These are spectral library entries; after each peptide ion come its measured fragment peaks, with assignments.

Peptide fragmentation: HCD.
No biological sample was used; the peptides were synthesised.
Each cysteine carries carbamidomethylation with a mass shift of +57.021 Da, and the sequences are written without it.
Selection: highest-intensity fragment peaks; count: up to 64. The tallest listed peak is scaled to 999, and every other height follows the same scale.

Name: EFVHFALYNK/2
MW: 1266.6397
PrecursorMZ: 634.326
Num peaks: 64
110.071 875 Imm-H
120.081 159 Imm-F
129.102 999 y1-18
130.086 289 y1-17
136.076 685 Imm-Y
147.113 363 y1
166.061 68
184.108 38
209.092 177
209.139 99 int. VH-28
219.113 131 int. FA
220.108 54
226.119 421
231.113 222
237.135 177 int. VH
243.145 65 y2-18
244.129 262 y2-17
249.123 852 a2
249.158 103 int. LY-28
257.140 171 int. HF-28
259.108 151 b2-18
261.156 536 y2
277.119 413 b2
277.154 43 int. LY
278.115 104 int. YN
285.134 333 int. HF
332.197 154 int. FAL
338.161 171
356.171 235 int. HFA
384.208 155
389.182 56
407.193 75 y3-17
412.197 41
424.219 267 y3
438.225 52 y7-17^2
441.261 67
446.737 319 y7^2
455.240 94 int. VHFA
467.240 175
469.255 264 int. HFAL
485.252 133 a4
495.235 321 b4-18
513.246 299 b4
537.303 132 y4
568.324 71
602.307 41
604.324 69
608.340 225 y5
614.309 97
632.319 261 a5
642.303 231 b5-18
660.314 231 b5
703.360 67 a6
713.341 342 b6-18
731.352 405 b6
738.384 46 y6-17
746.362 58
747.350 59
755.409 284 y6
816.442 48 a7
826.425 128 b7-18
844.436 175 b7
876.420 63
892.468 174 y7
Confidence: 0.99

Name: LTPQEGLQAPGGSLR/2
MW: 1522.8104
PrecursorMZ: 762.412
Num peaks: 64
101.071 93 Imm-Q
115.087 173
129.102 48
142.122 63
147.112 41
152.107 39
171.113 35 int. GL
175.119 167 y1
181.097 57
187.144 273 a2
197.128 33 b2-18
198.123 192 int. PQ-28
209.091 66
215.139 148 b2
226.118 788 int. PQ
240.098 43 int. QE-18
258.109 102 int. QE
288.203 36 y2
299.172 52 int. GLQ
315.129 65 int. QEG
327.166 48 int. TPQ
330.168 46
337.151 54 int. PQE-18
338.136 47
346.087 95
355.160 383 int. PQE
371.193 139
383.194 48
410.204 51
411.192 40
412.181 160 int. PQEG
428.214 50 int. QEGL
489.277 50 y5
497.270 147
508.241 34
525.268 77 int. PQEGL
526.297 41
542.206 35
542.297 51
569.302 168
584.316 40
586.330 999 y6
597.812 180 y12-18^2
635.317 41
637.830 170
640.346 65 y7-17
646.829 106 y13-17^2
653.324 63 int. PQEGLQ
655.347 187 y13^2
657.367 685 y7
696.362 37
724.367 61
767.416 61 y8-18
768.400 152 y8-17
785.425 539 y8
898.508 180 y9
938.498 36 b9
955.531 783 y10
1066.559 87 y11-18
1084.573 877 y11
1194.638 40
1195.604 167 y12-17
1212.634 208 y12
1309.682 290 y13
Confidence: 0.99

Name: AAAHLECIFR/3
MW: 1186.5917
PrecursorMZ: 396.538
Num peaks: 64
110.071 226 Imm-H
115.087 419 a2
116.017 28
120.081 38 Imm-F
133.043 108 Imm-C(cam)
136.087 18
143.082 200 b2
158.092 26 y1-17
166.061 52
175.119 177 y1
181.108 92 int. AH-28
190.097 22
192.077 99
209.103 469 int. AH
223.155 56 int. HL-28
246.128 26
251.150 102 int. HL
262.130 50
280.140 316 int. AAH
283.158 32
297.156 20 b6^2
298.155 24 y4^2
304.175 18 y2-18
305.161 70 y2-17
305.670 34
322.187 661 y2
351.177 81 b4
363.175 26
363.223 21
365.230 24
380.192 21 int. HLE
393.224 77 int. AAHL
403.162 22 int. LEC
423.235 20
435.271 276 y3
451.230 64 int. AHLE
464.262 69 b5
478.742 70 y7-18^2
487.747 999 y7^2
492.739 27
494.275 21
505.747 110
514.261 58 y8-18^2
522.267 81
523.266 579 y8^2
528.257 29
541.267 83
549.779 62 y9-18^2
558.784 731 y9^2
578.275 42 y4-17
593.305 140 b6
595.302 357 y4
610.326 28
662.325 36
682.298 31
706.335 48 y5-18
707.324 18 y5-17
724.344 547 y5
753.335 98 b7
801.406 19
819.418 34 y6-18
820.405 21 y6-17
837.428 836 y6
974.489 50 y7
Confidence: 0.99